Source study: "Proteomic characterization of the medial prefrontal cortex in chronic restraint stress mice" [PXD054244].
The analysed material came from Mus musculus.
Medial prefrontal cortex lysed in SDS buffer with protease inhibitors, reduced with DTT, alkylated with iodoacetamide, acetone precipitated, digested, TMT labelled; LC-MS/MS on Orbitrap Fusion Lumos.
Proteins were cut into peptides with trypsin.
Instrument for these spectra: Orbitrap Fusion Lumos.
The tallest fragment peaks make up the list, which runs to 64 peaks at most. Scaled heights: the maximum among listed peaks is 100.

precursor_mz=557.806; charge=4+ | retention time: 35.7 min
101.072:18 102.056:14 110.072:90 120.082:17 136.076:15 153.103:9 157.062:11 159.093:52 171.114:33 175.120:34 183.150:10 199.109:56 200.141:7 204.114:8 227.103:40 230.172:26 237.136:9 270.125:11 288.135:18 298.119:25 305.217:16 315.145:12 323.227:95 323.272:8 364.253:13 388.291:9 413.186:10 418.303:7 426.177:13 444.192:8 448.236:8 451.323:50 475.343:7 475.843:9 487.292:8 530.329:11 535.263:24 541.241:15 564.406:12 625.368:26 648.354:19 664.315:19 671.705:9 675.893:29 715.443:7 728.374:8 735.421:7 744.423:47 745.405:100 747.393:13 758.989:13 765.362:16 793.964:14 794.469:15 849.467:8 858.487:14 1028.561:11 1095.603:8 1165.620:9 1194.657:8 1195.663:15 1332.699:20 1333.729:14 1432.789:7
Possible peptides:
  [TMTpro]-TPEWQVHTSIPLSC[Carbamidomethyl]IR, probability 90%
Modified residues: a TMTpro tag on the N-terminus and carbamidomethylation on C14; Theoretical neutral mass: 2227.1744 Da; Matched intensity: 36%; Cleavages seen: 6 of 15; From protein: RasGAP-activating-like protein 1 (Rasal1, Q9Z268); Residues: 605-620; Species: Mus musculus; Stretches of unproven order: T1-S9, C14-I15
Peak labels: {"y(1)": 175.120, "y(3)": 448.236, "y(4)": 535.263, "y(5)": 648.354, "y(6)": 745.405, "y(7)": 858.487, "y(6)-NH3": 728.374, "y(9)-H2O": 1028.561, "y(10)-H2O": 1165.620, "int. PEW": 413.186, "int. EWQ-H2O": 426.177, "int. EWQ": 444.192, "int. PEWQ": 541.241, "imm Q": 101.072, "imm E": 102.056, "imm H": 110.072, "imm W": 159.093, "whole tag": 305.217}